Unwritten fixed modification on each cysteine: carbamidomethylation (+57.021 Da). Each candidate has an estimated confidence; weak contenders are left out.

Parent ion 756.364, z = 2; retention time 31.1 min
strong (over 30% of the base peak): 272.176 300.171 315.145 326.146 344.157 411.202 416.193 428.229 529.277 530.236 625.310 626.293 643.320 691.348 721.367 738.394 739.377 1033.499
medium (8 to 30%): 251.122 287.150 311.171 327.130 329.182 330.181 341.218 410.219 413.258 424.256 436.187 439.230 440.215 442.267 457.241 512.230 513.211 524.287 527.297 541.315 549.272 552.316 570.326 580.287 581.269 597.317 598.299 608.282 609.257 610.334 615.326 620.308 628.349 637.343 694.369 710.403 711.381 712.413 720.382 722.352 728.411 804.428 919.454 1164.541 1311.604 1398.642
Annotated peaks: y3 = 436.187 | y4 = 549.272 | y5 = 620.308 | y6 = 691.348 | y7 = 804.428 | y8 = 919.454 | y9 = 1033.499 | y10 = 1164.541 | y11 = 1311.604 | y12 = 1398.642 | b3-H2O = 330.181
Top hit: ISFMNDIAALCEK
Estimated confidence: 0.99
Chemical formula: C65H106N16O21S2
Explained intensity: 15%
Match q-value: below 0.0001
Observed mass: 1510.713 Da
Residues whose order the peaks leave open: C11-K13

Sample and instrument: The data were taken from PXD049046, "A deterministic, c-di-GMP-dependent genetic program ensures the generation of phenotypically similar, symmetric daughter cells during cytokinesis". Taxonomy: Myxococcus xanthus. The proteins had been digested by trypsin. Precursors were fragmented using HCD; instrument: Orbitrap Exploris 480.